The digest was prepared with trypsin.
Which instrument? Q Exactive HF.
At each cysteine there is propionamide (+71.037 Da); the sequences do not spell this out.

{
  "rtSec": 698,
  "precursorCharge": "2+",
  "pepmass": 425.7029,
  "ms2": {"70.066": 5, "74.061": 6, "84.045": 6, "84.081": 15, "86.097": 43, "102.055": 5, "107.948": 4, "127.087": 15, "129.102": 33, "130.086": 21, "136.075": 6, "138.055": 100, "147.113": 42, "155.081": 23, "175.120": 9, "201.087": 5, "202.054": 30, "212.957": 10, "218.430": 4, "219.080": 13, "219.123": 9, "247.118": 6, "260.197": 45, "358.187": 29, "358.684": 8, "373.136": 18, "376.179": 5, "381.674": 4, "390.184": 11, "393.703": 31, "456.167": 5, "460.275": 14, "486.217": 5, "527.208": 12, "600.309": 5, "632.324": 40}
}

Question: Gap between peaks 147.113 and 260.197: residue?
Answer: For a gap of 113.084, the match is leucine or isoleucine (L/I), with residue mass 113.084.

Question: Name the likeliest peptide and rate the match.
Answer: AM(ox)GDAEIK
Est. probability: 99%

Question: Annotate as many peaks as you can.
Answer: immonium E-H2O 84.045, immonium K-NH3 84.081, immonium L/I 86.097, immonium E 102.055, y1-H2O 129.102, y1-NH3 130.086, y1 147.113, b2-CH4SO 155.081, b2 219.080, y2 260.197, y7-CH4SO^2 358.187, internal GDAE 373.136, y7-NH3^2 381.674, y7^2 390.184, p-CH4SO^2 393.703, y4 460.275, b6-CH4SO 527.208, y6 632.324

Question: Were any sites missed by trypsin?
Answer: The peptide contains none.

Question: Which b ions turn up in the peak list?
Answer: b2.

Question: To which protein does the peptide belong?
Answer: Coatomer subunit beta' (COPB2, P35605), residues 329 to 336.